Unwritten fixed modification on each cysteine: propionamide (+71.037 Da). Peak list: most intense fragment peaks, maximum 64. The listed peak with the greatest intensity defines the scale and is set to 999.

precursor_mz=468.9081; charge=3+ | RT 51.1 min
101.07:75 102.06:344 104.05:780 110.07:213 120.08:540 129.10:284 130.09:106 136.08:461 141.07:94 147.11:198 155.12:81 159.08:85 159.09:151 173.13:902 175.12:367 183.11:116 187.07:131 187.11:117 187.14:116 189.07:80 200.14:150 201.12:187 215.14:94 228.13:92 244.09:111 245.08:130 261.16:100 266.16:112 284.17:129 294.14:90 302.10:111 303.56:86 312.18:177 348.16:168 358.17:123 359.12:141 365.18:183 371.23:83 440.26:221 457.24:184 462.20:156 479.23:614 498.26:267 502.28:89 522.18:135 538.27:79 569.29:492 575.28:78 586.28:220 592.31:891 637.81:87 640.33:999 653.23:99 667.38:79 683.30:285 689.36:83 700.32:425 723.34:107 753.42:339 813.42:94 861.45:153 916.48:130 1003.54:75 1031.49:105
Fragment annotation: 147.11 y1+ +K; 365.18 y2+ +W(diox); 479.23 y3+ +N; 592.31 y4+ +L; 358.17 b3+ +KND; 457.24 b4+ +V; 586.28 b5+ +E; 700.32 b6+ +N; 129.10 y1-H2O+; 130.09 y1-NH3+; 348.16 y2-NH3+; 462.20 y3-NH3+; 575.28 y4-NH3+; 683.30 b6-NH3+; 102.06 imm(E); 159.09 imm(W)
Matches:
1. KNDVENILNW(diox)K (0.90)
Chemical formula: C61H97N17O21
Theoretical neutral mass: 1403.7045 Da
Cleavages seen: 8 of 10
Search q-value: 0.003
Protein: Cytoplasmic aconitate hydratase (ACO1, Q0VCU1)
Species: Bos taurus

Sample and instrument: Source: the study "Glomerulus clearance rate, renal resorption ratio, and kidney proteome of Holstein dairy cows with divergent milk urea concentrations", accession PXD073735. This sample is of Bos taurus origin. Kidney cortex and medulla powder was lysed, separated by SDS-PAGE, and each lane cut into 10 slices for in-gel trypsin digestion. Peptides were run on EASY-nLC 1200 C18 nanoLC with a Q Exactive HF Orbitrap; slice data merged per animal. Sample details: strain: German Holstein; material: kidney cortex and medulla; medium: total mixed ration, 15% crude protein. Peptides were produced with trypsin as the protease. The peptides were measured on Q Exactive HF.